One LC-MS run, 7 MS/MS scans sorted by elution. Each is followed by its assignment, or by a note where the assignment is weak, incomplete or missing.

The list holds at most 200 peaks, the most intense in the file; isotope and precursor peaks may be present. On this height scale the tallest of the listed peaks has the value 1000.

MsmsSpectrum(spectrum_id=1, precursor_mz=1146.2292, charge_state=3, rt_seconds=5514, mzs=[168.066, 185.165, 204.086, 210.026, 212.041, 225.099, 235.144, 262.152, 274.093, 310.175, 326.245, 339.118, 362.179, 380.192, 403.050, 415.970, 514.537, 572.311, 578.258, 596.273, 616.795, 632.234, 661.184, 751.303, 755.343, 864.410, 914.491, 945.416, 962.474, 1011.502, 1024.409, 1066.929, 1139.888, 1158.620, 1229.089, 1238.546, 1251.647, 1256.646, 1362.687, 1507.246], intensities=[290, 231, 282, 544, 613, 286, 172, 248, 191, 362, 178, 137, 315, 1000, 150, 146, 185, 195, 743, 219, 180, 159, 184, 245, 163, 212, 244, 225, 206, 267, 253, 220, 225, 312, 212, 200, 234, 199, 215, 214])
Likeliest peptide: ELHSEVDAVFSYENHLYMIKDDKVYVYK via the M+2 peak (confidence 60%)
Peaks accounted for: 310.18 (y2); 362.18 (b3-H2O); 380.19 (b3); 572.31 (y4); 578.26 (b5-H2O); 596.27 (b5); 914.49 (y7); 962.47 (b9-H2O); 1011.50 (y8-H2O); 1139.89 (parent-NH3+++)

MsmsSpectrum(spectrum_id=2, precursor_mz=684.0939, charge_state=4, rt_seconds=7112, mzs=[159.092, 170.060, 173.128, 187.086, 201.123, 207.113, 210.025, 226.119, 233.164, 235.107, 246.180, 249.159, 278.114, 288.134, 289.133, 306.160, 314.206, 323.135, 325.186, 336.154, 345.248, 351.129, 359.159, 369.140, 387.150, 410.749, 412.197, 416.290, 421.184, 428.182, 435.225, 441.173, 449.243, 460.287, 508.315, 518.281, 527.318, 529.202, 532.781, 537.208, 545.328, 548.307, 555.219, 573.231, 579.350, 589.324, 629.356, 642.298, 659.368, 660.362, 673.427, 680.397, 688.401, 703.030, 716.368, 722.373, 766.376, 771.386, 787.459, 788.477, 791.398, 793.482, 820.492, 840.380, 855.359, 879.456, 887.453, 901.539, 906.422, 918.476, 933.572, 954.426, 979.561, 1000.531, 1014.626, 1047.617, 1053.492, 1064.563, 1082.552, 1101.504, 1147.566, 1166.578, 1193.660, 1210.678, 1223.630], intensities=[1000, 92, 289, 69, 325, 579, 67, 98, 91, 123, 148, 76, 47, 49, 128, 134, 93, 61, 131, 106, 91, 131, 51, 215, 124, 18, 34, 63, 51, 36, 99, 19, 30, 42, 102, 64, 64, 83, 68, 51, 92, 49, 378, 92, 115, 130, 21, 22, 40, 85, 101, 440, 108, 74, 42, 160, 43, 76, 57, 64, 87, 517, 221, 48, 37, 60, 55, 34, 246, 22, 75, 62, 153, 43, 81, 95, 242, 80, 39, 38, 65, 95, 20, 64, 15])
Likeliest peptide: SFWFGPNNDKNDVYNIFKEVGIK via the M+2 peak (confidence 95%)
Modified residues: none
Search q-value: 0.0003
From protein: Alpha-2-macroglobulin isoform X1 (LOC106612540, A0ABM3FAX4)
Protein's organism: Salmo salar
Peaks accounted for: 159.09 (imm W); 207.11 (a2); 235.11 (b2); 410.75 (y7++); 416.29 (y4); 421.18 (b3); 441.17 (internal PNND); 527.32 (y5-H2O); 545.33 (y5); 673.43 (y6); 703.03 (y18+++); 820.49 (y7); 933.57 (y8); 1047.62 (y9); 1082.55 (y19++); 1147.57 (y20-NH3++); 1193.66 (y10-NH3); 1210.68 (y10)

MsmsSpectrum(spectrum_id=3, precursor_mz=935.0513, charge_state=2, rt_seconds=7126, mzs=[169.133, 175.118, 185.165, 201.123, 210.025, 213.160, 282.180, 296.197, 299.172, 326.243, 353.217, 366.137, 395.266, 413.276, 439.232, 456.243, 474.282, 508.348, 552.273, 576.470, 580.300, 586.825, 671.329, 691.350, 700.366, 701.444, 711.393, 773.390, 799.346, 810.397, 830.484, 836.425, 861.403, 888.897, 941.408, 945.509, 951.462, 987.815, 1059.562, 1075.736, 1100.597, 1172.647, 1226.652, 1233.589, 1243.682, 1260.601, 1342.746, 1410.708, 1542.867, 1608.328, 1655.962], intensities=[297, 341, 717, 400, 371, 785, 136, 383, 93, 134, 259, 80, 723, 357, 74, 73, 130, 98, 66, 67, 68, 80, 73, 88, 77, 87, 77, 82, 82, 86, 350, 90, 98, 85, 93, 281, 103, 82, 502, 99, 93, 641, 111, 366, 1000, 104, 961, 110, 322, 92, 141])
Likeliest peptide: LVLSIVALNDEVKWLR via the M+1 peak (confidence 99%)
Modified residues: none
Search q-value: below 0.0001
From protein: Leucine-rich repeat-containing protein DDB_G0290503 isoform X1 (LOC106569441, A0ABM3CUI0)
Protein's organism: Salmo salar
Peaks accounted for: 175.12 (y1); 185.17 (a2); 201.12 (internal LS); 213.16 (b2); 299.17 (internal ALN); 326.24 (b3); 395.27 (b4-H2O); 413.28 (b4); 474.28 (y3); 508.35 (b5-H2O); 586.83 (y9++); 701.44 (y5); 830.48 (y6); 945.51 (y7); 1059.56 (y8); 1172.65 (y9); 1226.65 (y10-NH3); 1243.68 (y10); 1342.75 (y11); 1542.87 (y13); 1655.96 (y14)

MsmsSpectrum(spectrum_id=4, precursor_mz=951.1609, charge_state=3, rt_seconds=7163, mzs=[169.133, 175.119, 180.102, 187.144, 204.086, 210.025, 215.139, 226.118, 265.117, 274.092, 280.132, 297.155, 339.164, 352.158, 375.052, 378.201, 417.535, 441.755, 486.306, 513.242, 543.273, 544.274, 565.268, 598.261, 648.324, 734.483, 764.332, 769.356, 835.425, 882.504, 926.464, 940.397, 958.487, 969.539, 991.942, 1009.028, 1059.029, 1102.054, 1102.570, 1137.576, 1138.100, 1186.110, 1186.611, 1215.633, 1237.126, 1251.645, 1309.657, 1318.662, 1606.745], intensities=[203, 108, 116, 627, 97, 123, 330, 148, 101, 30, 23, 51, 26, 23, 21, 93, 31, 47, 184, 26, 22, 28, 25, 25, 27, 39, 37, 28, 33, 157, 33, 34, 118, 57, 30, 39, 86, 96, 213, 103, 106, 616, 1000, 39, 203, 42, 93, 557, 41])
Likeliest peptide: TIYTPASTVYYRVFSMSPGLEPLTR via the M+2 peak (confidence 90%)
Modified residues: none
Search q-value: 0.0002
Peaks accounted for: 175.12 (y1); 187.14 (a2); 215.14 (b2); 265.12 (internal YT); 378.20 (b3); 441.76 (y8++); 486.31 (y4); 835.43 (b8); 882.50 (y8); 958.49 (y16++); 969.54 (y9); 1102.05 (y19++); 1137.58 (y20++); 1186.11 (y21++); 1186.61 (y21++ M+1); 1309.66 (y23-NH3++)

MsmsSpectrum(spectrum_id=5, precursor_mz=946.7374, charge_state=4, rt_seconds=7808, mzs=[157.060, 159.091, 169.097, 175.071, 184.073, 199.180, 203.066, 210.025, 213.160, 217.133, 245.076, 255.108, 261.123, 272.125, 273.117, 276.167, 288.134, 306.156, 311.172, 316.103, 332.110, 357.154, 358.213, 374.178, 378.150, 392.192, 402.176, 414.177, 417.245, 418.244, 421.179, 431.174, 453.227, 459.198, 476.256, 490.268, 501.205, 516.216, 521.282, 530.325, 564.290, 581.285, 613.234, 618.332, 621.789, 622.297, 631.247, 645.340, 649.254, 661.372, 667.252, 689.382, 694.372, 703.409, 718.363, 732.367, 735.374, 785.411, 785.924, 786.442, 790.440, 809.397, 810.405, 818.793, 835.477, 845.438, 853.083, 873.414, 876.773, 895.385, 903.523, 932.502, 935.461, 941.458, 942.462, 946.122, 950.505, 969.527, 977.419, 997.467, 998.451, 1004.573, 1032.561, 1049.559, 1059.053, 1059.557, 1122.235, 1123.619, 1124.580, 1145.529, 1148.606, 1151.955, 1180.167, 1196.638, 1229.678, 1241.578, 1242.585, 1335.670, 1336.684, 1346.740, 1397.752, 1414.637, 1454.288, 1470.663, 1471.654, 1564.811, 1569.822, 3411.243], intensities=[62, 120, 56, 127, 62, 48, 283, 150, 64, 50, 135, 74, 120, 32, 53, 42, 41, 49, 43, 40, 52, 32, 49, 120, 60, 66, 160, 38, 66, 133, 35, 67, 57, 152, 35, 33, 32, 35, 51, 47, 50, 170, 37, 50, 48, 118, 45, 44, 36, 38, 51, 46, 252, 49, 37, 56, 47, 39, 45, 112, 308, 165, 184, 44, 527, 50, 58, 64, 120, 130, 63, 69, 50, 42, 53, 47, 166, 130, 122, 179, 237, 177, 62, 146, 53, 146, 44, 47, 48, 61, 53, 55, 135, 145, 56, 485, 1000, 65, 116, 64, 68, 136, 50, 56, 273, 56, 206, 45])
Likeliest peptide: SDESGNTWLTSFVLKSFGGAKPYIFVDPAHIAQAK via the M+2 peak (confidence 80%) or SDESGN[+0.9840]TWLTSFVLKSFGGAKPYIFVDPAHIAQAK via the M+1 peak (confidence 5%)
Peaks accounted for (first sequence): 159.09 (imm W); 175.07 (a2); 203.07 (b2); 255.11 (internal GNT-H2O); 273.12 (internal GNT); 306.16 (internal PAH); 332.11 (b3); 402.18 (internal NTW); 417.25 (y4); 418.24 (y8++); 421.18 (internal DPAH); 459.20 (internal GNTW); 530.33 (y5); 618.33 (internal PAHIAQ); 735.37 (internal PYIFVD); 785.41 (y14++); 835.48 (y8); 932.50 (y9-H2O); 941.46 (b17-H2O++); 950.51 (y9); 1032.56 (y10-NH3); 1049.56 (y10); 1059.05 (y20++); 1059.56 (y20++ M+1); 1196.64 (y11); 1569.82 (y14)

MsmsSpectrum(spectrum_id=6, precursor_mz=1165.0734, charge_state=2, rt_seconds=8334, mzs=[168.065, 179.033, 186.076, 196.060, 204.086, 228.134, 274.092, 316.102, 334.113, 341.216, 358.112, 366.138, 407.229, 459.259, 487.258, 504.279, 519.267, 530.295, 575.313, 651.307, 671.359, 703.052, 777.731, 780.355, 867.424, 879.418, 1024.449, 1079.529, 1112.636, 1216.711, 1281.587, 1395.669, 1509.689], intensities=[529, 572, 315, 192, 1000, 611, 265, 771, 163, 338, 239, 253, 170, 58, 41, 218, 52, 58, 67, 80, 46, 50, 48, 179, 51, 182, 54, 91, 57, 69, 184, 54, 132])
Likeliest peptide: LNIYIAMDISDSIVEDQFNK via the M+1 peak (confidence 90%)
Modified residues: none
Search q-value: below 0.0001
From protein: C3/C5 convertase (LOC106602980, A0A1S3RH23)
Protein's organism: Salmo salar
Peaks accounted for: 228.13 (b2); 341.22 (b3); 487.26 (b4-NH3); 504.28 (b4); 651.31 (y5); 780.36 (y6); 879.42 (y7); 1079.53 (y9); 1281.59 (y11); 1509.69 (y13)

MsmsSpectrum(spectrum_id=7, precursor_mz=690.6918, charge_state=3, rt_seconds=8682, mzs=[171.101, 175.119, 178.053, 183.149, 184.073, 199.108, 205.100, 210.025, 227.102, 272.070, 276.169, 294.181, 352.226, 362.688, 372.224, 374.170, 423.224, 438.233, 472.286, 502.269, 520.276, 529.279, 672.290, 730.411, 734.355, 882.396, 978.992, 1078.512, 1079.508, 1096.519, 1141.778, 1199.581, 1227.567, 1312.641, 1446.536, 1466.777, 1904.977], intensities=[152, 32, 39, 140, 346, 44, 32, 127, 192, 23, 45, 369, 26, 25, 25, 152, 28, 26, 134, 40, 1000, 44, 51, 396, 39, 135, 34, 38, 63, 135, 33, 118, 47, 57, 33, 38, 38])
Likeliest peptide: LNLENFEITMLPIPEFK with a sodium ion in place of a proton (+21.982 Da); the site is not settled (confidence 90%)
From protein: Apolipoprotein B-100 (apoba, A0A1S3SQ44)
Protein's organism: Salmo salar
Peaks accounted for: 199.11 (internal PE-CO); 227.10 (internal PE); 276.17 (y2-H2O); 294.18 (y2); 374.17 (internal PEF); 423.22 (y3); 502.27 (y4-H2O); 520.28 (y4); 730.41 (y6); 882.40 (b7); 978.99 (y16++); 1078.51 (b9-H2O); 1079.51 (b9-NH3); 1096.52 (b9); 1227.57 (b10)

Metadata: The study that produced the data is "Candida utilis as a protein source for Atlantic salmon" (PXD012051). Sample species: Salmo salar. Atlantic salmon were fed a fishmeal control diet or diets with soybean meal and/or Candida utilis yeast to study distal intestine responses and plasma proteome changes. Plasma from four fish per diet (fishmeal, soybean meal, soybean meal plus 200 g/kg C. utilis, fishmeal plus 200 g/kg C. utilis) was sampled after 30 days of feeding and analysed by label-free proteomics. For digestion, trypsin was used. Run on Q Exactive.